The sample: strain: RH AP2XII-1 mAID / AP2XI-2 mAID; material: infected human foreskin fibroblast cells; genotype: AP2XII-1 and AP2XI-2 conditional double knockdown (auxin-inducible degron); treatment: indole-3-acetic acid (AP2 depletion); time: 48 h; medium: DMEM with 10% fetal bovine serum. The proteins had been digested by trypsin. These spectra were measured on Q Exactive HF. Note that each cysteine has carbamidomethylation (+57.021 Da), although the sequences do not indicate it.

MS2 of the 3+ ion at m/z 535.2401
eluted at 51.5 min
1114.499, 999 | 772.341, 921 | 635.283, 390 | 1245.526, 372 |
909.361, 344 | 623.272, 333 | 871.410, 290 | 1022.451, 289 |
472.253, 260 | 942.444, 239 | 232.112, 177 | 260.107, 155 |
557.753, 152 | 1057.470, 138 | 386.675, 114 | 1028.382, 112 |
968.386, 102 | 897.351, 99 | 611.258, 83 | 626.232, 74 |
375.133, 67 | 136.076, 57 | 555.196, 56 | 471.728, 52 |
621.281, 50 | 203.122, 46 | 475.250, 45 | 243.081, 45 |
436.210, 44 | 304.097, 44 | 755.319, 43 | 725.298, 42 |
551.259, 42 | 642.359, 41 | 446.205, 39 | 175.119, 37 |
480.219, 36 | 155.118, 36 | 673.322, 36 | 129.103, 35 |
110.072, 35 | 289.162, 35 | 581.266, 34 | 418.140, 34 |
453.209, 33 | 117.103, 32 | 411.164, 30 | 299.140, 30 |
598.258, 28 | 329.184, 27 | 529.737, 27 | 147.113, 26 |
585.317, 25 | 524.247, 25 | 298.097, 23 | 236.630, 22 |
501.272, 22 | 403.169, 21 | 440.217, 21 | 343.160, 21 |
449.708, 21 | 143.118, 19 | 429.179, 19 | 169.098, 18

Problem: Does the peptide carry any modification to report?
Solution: The answer is no.

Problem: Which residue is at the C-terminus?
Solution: K (lysine).

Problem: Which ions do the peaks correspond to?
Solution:
y1 +K: 147.113
y4 +EQA: 475.250
y5 +C: 635.283
y6 +H: 772.341
y6^2: 386.675
y7 +V: 871.410
y7^2: 436.210
y8 +A: 942.444
y8^2: 471.728
y9 +D: 1057.470
y10 +G: 1114.499
y10^2: 557.753
y11 +M: 1245.526
y11^2: 623.272
b2 +VC: 260.107
y1-18: 129.103
y3-17: 329.184
y6-17: 755.319
a2: 232.112
int. HC: 298.097
int. MGD: 304.097
int. GDAV: 343.160
int. MGDA: 375.133
int. CEQ: 418.140
int. HCEQ: 555.196
imm H: 110.072

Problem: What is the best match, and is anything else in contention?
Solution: VCVMGDAVHCEQAK
Confidence: firm

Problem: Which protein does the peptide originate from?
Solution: Ribosomal protein (BN1205_030320, B9PZT4, Toxoplasma gondii), residues 64 to 77.